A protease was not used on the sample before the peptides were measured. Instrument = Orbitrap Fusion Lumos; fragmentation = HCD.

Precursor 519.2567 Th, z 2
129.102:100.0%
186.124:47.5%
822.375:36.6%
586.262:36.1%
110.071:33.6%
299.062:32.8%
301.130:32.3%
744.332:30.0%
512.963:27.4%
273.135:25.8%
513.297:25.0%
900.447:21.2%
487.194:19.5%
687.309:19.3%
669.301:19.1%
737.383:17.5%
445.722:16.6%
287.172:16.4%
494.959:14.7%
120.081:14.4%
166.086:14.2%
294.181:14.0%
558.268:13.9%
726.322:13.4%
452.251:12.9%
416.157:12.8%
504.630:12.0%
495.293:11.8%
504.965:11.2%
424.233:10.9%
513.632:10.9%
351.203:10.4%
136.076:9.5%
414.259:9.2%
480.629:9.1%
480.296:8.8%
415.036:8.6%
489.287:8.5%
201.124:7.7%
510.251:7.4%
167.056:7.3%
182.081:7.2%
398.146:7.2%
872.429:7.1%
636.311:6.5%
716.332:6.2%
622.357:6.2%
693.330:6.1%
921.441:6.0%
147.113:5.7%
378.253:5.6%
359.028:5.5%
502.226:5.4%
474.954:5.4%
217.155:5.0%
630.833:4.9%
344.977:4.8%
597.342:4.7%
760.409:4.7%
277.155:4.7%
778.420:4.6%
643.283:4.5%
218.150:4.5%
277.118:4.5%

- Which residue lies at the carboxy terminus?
  F = phenylalanine.

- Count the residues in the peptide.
  The peptide has 9 residues.

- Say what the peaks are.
  110.071 [immonium H], 120.081 [immonium F], 136.076 [immonium Y], 166.086 [y1], 186.124 [int. GK], 201.124 [int. VT], 273.135 [a2], 277.155 [y2-17], 287.172 [int. TGK], 294.181 [y2], 301.130 [b2], 351.203 [y3], 398.146 [b3-18], 416.157 [b3], 452.251 [y4], 487.194 [b4], 510.251 [parent-18^2], 558.268 [a5], 586.262 [b5], 622.357 [y6], 669.301 [b6-18], 687.309 [b6], 716.332 [a7], 726.322 [b7-18], 737.383 [y7], 744.332 [b7], 872.429 [b8], 900.447 [y8]

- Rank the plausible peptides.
    HYDAVTGKF [0.99]

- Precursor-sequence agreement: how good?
  Calculation gives m/z 519.2562, hence an error of +1.0 ppm.